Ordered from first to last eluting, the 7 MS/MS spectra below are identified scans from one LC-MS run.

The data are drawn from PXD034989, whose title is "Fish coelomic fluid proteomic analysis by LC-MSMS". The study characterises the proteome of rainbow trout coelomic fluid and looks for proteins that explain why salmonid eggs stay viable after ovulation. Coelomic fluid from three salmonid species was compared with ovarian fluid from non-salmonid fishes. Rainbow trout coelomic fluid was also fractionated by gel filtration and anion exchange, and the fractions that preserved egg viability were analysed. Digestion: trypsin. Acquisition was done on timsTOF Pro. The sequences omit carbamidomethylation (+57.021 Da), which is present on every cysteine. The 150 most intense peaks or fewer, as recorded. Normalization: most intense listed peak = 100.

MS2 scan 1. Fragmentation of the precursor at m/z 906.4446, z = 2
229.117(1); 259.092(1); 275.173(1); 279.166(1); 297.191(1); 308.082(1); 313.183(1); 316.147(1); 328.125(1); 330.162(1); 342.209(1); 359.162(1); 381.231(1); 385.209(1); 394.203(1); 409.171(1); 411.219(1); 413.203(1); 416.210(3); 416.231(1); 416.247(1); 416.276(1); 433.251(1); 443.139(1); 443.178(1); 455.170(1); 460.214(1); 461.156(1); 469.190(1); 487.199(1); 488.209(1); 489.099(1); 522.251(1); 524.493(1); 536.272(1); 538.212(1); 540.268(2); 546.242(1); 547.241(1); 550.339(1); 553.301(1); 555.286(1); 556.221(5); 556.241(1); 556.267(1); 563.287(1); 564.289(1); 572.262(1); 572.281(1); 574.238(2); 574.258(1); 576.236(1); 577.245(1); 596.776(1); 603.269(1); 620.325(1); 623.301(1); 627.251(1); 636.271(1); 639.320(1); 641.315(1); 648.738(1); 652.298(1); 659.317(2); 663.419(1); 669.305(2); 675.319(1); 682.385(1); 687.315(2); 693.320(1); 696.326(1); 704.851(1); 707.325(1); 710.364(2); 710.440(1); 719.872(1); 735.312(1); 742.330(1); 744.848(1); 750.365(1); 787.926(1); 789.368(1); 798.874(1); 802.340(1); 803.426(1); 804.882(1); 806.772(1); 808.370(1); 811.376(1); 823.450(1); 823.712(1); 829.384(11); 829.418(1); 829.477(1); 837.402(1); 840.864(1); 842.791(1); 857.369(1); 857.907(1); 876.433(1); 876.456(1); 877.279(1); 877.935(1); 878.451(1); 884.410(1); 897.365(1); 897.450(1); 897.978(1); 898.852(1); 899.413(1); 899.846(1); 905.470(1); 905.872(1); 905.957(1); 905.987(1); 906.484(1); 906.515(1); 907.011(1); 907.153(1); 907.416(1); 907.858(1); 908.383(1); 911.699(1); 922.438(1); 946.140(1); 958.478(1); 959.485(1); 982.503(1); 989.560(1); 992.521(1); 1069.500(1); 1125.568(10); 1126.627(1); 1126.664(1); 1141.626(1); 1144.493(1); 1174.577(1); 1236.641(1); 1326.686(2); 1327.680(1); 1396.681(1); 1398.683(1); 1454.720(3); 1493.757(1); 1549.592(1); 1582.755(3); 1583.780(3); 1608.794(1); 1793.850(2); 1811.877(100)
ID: LDEESLPAKPGVCPDGK
Assignment confidence: fairly confident
Modifications: only the fixed ones; Mass error: -1.4 ppm; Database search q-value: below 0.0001
Fragment matches: 229.117 [b2], 297.191 [PAK internal], 330.162 [a3], 416.210 [y4], 469.190 [b4-H2O], 487.199 [b4], 546.242 [a5], 556.221 [b5-H2O], 563.287 [y11(2+)], 574.238 [b5], 576.236 [y5], 659.317 [a6], 669.305 [b6-H2O], 675.319 [y6], 687.315 [b6], 804.882 [b15(2+)], 811.376 [y8-H2O], 829.384 [y8], 837.402 [b8-H2O], 897.450 [p-H2O(2+)], 1125.568 [y11], 1236.641 [b12], 1396.681 [b13], 1454.720 [y14], 1583.780 [y15], 1811.877 [p]

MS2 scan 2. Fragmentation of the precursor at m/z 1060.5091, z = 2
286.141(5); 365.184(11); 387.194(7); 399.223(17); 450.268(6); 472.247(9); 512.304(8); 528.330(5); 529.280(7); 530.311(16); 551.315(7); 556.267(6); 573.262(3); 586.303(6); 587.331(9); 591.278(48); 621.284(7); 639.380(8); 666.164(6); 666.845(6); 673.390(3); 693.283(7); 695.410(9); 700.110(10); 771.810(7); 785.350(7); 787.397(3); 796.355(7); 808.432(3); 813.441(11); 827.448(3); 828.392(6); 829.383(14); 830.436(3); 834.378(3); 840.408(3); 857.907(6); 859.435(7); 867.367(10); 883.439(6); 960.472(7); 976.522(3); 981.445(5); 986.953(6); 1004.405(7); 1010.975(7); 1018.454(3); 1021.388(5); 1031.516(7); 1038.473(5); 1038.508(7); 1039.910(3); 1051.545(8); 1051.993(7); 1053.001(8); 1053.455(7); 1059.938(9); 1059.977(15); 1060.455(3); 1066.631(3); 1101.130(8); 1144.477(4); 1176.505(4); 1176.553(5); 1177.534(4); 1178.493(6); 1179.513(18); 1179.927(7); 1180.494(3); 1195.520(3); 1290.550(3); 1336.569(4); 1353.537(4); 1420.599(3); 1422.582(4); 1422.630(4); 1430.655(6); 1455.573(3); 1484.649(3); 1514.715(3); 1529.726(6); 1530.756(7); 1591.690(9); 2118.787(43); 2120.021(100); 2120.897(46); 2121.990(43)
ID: TTTLLGINQCCAPVPESMK
Assignment confidence: confident
Modifications: only the fixed ones; Mass error: -3.6 ppm; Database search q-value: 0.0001
Fragment matches: 286.141 [b3-H2O], 365.184 [y3], 399.223 [b4-H2O], 512.304 [b5-H2O], 530.311 [b5], 573.262 [y5-H2O], 587.331 [b6], 591.278 [y5], 787.397 [y7], 840.408 [y8-H2O], 1018.454 [y9], 1051.993 [p-NH3(2+)], 1178.493 [y10], 1420.599 [y12], 1430.655 [b13], 1529.726 [b14]

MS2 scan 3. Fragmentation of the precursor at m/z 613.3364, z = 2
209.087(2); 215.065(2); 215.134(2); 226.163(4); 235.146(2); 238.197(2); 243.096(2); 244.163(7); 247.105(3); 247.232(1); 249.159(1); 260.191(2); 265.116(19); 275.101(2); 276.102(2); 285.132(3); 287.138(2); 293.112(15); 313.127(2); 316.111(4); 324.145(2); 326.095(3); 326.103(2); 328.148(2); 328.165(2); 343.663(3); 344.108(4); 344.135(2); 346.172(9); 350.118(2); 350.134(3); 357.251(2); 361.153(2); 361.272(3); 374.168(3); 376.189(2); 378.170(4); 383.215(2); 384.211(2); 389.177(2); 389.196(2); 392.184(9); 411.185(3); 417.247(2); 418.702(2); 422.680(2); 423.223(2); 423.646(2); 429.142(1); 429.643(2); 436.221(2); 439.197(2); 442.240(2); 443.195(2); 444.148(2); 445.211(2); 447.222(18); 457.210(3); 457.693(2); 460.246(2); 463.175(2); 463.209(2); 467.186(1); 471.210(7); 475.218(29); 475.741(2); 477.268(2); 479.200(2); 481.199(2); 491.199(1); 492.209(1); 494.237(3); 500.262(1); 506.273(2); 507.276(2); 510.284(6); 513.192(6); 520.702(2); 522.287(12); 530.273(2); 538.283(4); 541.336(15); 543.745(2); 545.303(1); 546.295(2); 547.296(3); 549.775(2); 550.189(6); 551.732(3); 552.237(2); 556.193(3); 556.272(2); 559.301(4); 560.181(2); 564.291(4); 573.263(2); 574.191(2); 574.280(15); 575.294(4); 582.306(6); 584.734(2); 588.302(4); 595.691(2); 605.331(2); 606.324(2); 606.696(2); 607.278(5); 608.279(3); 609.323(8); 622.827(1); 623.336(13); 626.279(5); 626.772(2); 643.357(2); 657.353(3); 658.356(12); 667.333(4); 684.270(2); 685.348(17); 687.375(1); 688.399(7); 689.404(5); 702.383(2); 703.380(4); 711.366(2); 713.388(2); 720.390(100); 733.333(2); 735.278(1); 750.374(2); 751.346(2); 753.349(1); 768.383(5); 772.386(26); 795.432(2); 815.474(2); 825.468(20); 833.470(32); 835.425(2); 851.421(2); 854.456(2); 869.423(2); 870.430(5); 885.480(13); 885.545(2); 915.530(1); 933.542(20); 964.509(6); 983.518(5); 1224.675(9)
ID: LTWHFPSLPK
Assignment confidence: fairly confident
Modifications: none; Mass error: -5.9 ppm; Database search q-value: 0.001
Fragment matches: 244.163 [y2], 357.251 [y3], 383.215 [b3-H2O], 506.273 [y8(2+)], 510.284 [a4], 538.283 [b4], 541.336 [y5], 657.353 [a5], 667.333 [b5-H2O], 685.348 [b5], 688.399 [y6], 689.404 [y6 isotope], 825.468 [y7], 851.421 [b7-H2O], 869.423 [b7], 964.509 [b8-H2O]

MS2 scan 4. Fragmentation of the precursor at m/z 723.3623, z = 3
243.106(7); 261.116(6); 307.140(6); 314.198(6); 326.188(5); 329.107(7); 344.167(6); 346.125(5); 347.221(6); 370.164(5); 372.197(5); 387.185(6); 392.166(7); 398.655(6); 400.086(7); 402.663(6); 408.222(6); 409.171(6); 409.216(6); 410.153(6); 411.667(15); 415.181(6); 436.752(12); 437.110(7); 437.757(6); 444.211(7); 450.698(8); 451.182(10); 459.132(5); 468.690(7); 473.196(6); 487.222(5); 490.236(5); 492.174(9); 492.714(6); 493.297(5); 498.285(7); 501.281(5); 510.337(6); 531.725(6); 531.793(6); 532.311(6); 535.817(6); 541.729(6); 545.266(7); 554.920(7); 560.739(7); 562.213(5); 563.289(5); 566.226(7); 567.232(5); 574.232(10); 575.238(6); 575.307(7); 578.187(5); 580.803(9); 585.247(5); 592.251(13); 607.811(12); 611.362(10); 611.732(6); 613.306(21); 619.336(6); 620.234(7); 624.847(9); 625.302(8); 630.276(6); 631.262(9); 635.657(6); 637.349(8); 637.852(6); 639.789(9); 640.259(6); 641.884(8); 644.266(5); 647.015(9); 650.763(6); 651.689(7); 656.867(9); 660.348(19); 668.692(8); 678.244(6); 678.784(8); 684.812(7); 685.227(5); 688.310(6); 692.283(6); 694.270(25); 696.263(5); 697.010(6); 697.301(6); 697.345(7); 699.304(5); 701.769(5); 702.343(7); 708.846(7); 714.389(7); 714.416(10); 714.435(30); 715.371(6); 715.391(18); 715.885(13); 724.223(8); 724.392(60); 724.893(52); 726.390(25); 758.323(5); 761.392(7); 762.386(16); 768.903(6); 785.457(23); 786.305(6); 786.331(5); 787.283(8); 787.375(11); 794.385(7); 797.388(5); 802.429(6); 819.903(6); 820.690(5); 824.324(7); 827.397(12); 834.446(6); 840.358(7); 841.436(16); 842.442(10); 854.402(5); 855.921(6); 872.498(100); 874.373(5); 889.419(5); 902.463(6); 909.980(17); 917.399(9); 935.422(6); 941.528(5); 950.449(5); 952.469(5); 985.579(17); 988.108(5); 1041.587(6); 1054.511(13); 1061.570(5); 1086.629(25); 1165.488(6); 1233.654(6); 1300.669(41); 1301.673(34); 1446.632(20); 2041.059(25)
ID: TTM(+15.99)TNEQLM(+15.99)TISAGFHLLK
Assignment confidence: confident
Modifications: oxidation on M3 and oxidation on M9; Mass error: -0.1 ppm; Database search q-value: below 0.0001
Fragment matches: 387.185 [b4-CH4SO], 436.752 [y8(2+)], 451.182 [b4], 473.196 [TNEQ internal], 490.236 [QLM(+15.99)T internal], 492.174 [M(+15.99)TNE internal], 493.297 [y9(2+)], 510.337 [y4], 630.276 [b6-CH4SO], 694.270 [b6], 714.435 [y6], 785.457 [y7], 802.429 [y14(2+)], 872.498 [y8], 909.980 [y16(2+)], 917.399 [b8-H2O], 935.422 [b8], 985.579 [y9], 1086.629 [y10], 1165.488 [b10-H2O], 1233.654 [y11]

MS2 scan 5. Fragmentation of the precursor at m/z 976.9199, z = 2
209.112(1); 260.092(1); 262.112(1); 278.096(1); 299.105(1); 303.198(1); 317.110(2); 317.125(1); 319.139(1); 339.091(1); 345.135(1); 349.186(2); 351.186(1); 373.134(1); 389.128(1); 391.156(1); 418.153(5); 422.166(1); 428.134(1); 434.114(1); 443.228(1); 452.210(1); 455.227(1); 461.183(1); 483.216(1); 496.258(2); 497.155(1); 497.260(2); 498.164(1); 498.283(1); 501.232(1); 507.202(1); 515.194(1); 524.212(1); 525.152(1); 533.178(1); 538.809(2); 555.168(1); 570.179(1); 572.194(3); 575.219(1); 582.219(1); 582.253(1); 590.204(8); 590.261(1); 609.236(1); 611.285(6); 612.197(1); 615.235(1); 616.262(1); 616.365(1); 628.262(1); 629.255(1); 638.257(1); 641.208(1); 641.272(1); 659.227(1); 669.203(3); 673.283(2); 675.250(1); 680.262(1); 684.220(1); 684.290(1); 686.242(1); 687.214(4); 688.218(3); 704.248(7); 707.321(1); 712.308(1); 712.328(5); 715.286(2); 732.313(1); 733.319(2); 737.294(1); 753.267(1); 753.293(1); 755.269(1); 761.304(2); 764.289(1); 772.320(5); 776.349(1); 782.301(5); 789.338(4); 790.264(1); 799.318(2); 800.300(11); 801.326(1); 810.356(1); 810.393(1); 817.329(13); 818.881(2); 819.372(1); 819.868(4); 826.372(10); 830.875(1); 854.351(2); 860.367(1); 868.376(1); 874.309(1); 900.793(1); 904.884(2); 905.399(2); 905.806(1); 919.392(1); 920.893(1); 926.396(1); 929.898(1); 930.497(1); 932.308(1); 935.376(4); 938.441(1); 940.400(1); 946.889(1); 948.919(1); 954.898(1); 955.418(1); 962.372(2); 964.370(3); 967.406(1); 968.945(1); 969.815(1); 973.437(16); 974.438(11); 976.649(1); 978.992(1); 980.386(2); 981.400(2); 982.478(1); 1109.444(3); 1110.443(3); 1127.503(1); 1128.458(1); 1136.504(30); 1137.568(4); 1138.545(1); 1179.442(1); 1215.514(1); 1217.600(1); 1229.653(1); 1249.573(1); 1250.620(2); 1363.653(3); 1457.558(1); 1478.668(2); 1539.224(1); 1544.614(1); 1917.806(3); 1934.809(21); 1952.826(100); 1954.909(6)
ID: GSGDTGDNIYFNTDFAMK
Assignment confidence: confident
Modifications: none; Mass error: -0.3 ppm; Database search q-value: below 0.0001
Fragment matches: 317.110 [b4], 349.186 [y3], 389.128 [DTGD internal], 418.153 [b5], 496.258 [y4], 572.194 [b7-H2O], 590.204 [b7], 611.285 [y5], 686.242 [b8-H2O], 687.214 [b8-NH3], 688.218 [b8-NH3 isotope], 704.248 [b8], 712.328 [y6], 789.338 [a9], 799.318 [b9-H2O], 800.300 [b9-NH3], 810.356 [y14-NH3(2+)], 817.329 [b9], 818.881 [y14(2+)], 826.372 [y7], 904.884 [y16(2+)], 955.418 [y8-H2O], 962.372 [b10-H2O], 973.437 [y8], 974.438 [y8 isotope], 980.386 [b10], 1109.444 [b11-H2O], 1110.443 [b11-H2O isotope], 1136.504 [y9], 1249.573 [y10], 1363.653 [y11], 1457.558 [b14], 1478.668 [y12], 1952.826 [p]

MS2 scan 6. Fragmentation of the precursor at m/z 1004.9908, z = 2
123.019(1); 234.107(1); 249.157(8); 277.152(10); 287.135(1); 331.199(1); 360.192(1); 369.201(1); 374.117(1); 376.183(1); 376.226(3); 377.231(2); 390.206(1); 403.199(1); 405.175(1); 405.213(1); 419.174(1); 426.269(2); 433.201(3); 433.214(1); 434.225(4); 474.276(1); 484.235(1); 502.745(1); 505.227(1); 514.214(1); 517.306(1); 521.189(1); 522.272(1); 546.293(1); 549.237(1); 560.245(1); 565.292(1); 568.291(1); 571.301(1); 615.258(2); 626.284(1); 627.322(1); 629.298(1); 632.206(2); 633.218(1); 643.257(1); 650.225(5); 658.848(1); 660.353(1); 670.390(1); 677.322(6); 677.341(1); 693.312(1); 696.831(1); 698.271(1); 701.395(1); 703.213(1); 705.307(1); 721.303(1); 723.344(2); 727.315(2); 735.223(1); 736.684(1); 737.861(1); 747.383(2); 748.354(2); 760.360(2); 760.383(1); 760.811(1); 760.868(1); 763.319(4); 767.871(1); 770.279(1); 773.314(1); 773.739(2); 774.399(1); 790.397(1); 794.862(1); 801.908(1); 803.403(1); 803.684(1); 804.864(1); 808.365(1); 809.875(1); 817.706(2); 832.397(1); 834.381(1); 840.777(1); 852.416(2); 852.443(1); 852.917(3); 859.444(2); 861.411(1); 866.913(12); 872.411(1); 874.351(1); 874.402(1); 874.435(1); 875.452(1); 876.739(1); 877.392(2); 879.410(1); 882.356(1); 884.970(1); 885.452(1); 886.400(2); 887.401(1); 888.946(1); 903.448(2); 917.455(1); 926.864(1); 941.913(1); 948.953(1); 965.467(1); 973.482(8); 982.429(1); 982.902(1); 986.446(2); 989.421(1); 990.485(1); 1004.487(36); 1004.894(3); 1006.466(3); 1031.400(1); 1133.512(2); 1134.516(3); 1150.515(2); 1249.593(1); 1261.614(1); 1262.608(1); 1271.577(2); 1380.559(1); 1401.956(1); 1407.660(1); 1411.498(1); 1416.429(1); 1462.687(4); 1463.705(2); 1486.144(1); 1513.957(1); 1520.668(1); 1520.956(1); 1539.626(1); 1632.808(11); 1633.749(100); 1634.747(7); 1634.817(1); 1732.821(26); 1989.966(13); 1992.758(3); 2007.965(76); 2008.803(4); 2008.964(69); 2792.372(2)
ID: YIVPEGTVCEIAGWGETK
Assignment confidence: fairly confident
Modifications: only the fixed ones; Mass error: +2.9 ppm; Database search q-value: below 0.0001
Fragment matches: 249.157 [a2], 277.152 [b2], 376.226 [b3], 434.225 [y4], 677.322 [y6], 748.354 [y7], 760.383 [b7], 808.365 [y15-H2O(2+)], 859.444 [b8], 866.913 [y16(2+)], 990.485 [y9], 1133.512 [y10-NH3], 1134.516 [y10-NH3 isotope], 1150.515 [y10], 1249.593 [y11], 1261.614 [b11], 1262.608 [b11 isotope], 1407.660 [y13], 1633.749 [y15], 1634.747 [y15 isotope], 1732.821 [y16], 2008.964 [p]

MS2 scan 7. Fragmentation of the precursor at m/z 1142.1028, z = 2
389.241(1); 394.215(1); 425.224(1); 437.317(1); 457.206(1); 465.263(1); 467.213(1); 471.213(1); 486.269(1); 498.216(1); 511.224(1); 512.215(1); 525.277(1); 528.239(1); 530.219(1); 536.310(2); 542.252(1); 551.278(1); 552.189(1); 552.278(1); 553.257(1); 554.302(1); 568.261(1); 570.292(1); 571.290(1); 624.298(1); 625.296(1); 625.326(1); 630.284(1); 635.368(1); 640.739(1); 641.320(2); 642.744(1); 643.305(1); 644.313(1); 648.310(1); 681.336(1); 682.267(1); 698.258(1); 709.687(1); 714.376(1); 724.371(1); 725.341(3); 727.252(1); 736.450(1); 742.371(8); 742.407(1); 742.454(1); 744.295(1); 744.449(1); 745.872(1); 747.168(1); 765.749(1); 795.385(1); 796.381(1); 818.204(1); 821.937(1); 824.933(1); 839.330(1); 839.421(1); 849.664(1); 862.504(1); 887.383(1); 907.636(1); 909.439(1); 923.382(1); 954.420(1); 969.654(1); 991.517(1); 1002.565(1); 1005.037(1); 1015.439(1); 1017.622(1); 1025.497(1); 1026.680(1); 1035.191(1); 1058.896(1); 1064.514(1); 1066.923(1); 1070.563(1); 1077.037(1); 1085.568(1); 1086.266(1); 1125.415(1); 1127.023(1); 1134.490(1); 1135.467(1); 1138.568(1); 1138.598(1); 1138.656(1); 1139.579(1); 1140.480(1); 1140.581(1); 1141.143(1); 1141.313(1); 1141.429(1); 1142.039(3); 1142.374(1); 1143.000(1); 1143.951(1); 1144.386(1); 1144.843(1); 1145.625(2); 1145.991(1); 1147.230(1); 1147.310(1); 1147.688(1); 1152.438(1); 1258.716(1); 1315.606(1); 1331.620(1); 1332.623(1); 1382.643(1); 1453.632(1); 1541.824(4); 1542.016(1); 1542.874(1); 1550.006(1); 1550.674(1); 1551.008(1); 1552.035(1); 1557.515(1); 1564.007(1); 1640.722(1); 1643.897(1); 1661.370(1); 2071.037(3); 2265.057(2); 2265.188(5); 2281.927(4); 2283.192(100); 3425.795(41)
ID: IVGGNEATPGEIPWQVVFIEK
Assignment confidence: fairly confident
Modifications: none; Mass error: -1.6 ppm; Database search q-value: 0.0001
Fragment matches: 389.241 [y3], 536.310 [y4], 553.257 [b6-NH3], 570.292 [b6], 624.298 [b7-NH3], 635.368 [y5], 641.320 [b7], 714.376 [y12-NH3(2+)], 725.341 [b8-NH3], 742.371 [b8], 821.937 [y14(2+)], 839.421 [b9], 862.504 [y7], 1025.497 [b11], 1077.037 [y20-NH3(2+)], 1085.568 [y20(2+)], 1138.568 [b12], 1139.579 [b12 isotope], 1140.581 [b12 2nd isotope], 1145.625 [y9], 1258.716 [y10], 1541.824 [y13], 2071.037 [y19], 2283.192 [p]